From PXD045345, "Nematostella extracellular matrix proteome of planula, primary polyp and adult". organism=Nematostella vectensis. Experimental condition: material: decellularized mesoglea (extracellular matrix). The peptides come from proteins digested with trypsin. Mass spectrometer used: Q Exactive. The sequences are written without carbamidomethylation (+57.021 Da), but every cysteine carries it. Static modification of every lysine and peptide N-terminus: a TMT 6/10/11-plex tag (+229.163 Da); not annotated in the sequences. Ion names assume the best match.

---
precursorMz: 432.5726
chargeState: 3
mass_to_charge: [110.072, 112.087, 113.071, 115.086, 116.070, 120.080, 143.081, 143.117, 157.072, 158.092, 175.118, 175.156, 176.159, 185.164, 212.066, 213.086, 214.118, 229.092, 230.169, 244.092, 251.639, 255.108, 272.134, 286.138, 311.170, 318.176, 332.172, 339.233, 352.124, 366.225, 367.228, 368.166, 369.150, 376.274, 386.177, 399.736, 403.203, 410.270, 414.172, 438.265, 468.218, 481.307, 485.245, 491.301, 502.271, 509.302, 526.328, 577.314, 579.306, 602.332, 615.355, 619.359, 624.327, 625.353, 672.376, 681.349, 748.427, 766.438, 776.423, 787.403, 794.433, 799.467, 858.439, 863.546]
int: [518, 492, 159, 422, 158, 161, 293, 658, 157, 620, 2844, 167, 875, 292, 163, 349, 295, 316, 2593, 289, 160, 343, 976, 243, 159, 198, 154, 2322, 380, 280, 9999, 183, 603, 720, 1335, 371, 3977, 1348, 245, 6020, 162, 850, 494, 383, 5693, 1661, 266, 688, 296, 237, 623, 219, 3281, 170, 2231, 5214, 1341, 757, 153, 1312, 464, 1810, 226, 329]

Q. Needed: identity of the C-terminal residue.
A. Arginine, symbol R.

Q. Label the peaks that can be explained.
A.
* 367.228 = b(1)+
* 438.265 = b(2)+
* 502.271 = y(4)+
* 681.349 = b(5)+
* 403.203 = y(3)+
* 624.327 = b(4)+
* 175.118 = y(1)+
* 230.169 = whole tag
* 339.233 = a(1)+
* 672.376 = y(6)+
* 509.302 = b(3)+
* 410.270 = a(2)+
* 386.177 = y(3)-NH3+
* 787.403 = y(7)+
* 272.134 = y(2)-NH3+
* 481.307 = a(3)+
* 766.438 = a(6)+
* 615.355 = y(5)+
* 158.092 = y(1)-NH3+
* 110.072 = Imm-H
* 485.245 = y(4)-NH3+
* 112.087 = Imm-R-NH3
* 794.433 = b(6)+
* 115.086 = AA-CO internal
* 229.092 = NN internal
* 214.118 = VN internal
* 143.081 = AA internal
* 244.092 = ADG internal
* 286.138 = DGL internal
* 858.439 = y(8)+
* 251.639 = y(4)++
* 332.172 = b(5)-H2O++
* 776.423 = b(6)-H2O+

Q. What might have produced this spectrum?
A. HAADGLVNNR 0.99

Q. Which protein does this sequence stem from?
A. Phospholipid-transporting ATPase (NEMVEDRAFT_v1g10129, A7SJW8), residues 88 to 97.